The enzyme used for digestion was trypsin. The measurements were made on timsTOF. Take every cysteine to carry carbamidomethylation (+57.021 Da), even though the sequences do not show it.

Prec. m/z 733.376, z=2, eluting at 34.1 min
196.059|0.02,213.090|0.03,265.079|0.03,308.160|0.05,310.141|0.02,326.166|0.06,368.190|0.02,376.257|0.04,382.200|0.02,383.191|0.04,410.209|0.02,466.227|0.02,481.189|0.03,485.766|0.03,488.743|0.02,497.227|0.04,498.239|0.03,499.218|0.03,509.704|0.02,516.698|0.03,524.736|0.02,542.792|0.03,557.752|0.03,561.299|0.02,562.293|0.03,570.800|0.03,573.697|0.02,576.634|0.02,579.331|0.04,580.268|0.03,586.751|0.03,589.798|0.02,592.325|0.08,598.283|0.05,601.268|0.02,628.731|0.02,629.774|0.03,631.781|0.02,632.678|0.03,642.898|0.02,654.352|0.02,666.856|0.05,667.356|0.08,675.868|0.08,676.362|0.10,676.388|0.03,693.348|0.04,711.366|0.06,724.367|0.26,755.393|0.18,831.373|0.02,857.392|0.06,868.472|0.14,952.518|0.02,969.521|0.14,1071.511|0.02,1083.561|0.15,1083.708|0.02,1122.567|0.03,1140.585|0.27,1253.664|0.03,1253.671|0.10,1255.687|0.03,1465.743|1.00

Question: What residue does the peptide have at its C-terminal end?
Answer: K, that is, lysine.

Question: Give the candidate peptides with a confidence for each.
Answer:
- DPLGNTIYSETKK - 99%

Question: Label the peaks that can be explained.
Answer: 213.09 [b2] | 308.16 [b3-H2O] | 326.17 [b3] | 376.26 [y3] | 383.19 [b4] | 481.19 [YSET internal] | 497.23 [b5] | 562.29 [y10-NH3^2+] | 570.80 [y10^2+] | 580.27 [b6-H2O] | 592.33 [y5] | 598.28 [b6] | 666.86 [y12-H2O^2+] | 667.36 [y12-NH3^2+] | 675.87 [y12^2+] | 693.35 [b7-H2O] | 711.37 [b7] | 724.37 [prec-H2O^2+] | 755.39 [y6] | 857.39 [b8-NH3] | 868.47 [y7] | 969.52 [y8] | 1083.56 [y9] | 1122.57 [y10-H2O] | 1140.59 [y10] | 1253.67 [y11] | 1465.74 [prec]

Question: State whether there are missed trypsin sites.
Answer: 1, after K12.

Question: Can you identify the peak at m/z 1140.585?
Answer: What appears at m/z 1140.585 is y10, namely the last 10 residues (GNTIYSETKK), charge 1+.